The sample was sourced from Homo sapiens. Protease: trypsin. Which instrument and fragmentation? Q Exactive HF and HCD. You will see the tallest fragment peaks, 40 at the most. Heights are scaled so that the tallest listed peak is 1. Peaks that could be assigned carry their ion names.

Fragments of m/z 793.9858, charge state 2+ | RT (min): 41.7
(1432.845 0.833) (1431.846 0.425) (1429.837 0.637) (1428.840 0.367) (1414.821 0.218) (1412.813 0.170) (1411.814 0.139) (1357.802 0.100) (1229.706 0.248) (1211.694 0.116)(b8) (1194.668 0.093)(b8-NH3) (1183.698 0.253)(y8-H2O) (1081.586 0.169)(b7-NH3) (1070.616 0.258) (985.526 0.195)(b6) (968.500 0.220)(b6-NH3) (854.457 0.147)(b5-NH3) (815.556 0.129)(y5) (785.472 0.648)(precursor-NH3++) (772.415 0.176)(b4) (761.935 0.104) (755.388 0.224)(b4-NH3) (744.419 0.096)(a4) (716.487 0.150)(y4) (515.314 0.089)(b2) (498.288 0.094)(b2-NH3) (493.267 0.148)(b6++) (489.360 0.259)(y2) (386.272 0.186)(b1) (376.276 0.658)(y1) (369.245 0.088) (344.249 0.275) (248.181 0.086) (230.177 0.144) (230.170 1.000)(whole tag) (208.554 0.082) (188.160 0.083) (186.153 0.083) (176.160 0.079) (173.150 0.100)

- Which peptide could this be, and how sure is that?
  (tmt)-REQEVNILK(tmt)
How sure: 99%
Other contenders: nothing close